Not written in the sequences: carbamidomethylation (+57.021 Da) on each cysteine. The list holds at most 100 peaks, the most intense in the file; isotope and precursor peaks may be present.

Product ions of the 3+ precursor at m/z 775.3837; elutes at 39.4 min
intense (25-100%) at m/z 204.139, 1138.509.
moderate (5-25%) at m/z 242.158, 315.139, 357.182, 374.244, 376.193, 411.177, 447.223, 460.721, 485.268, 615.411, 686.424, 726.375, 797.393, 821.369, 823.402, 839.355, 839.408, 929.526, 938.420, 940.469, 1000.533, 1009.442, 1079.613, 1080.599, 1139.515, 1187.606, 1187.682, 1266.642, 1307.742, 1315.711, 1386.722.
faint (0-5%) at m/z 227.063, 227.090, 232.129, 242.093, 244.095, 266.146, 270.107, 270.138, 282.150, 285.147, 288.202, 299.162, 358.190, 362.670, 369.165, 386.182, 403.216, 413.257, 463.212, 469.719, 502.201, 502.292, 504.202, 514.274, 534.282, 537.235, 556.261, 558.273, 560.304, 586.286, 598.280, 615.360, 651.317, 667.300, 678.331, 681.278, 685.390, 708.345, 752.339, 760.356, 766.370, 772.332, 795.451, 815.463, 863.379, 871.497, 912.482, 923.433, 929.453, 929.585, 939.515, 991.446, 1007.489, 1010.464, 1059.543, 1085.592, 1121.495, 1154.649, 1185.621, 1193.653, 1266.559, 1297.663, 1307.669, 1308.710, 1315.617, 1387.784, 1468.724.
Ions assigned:
204.139,y2
374.244,y4
502.292,y5
615.360,y6
686.424,y7
815.463,y8
929.526,y9
1000.533,y10
1315.711,y12
1386.722,y13
681.278,b6
752.339,b7
839.355,b8
938.420,b9
469.719,b9^2
1009.442,b10
1138.509,b11
485.268,y5-NH3
912.482,y9-NH3
1297.663,y12-H2O
1468.724,y14-NH3
463.212,b4-H2O
821.369,b8-H2O
411.177,b8-H2O^2
460.721,b9-H2O^2
991.446,b10-H2O
1121.495,b11-NH3
244.095,int NE
1139.515,b11 isotope
Best candidate: HQQSAEASVAEWANEALQGIGK [99%]
Modified residues: none; Precursor error: +4.3 ppm; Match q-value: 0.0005; Source protein: 3-hydroxyisobutyryl-CoA hydrolase (COLO4_34881, A0A1R3GJ75); Position in protein: 356-377; Taxon: Corchorus olitorius; Order not fixed by the main ion series: H1-E6, G19-I20, G21-K22

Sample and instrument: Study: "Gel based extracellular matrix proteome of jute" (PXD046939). Species of origin: Corchorus olitorius. The peptides come from proteins digested with trypsin. Instrument = TripleTOF 6600.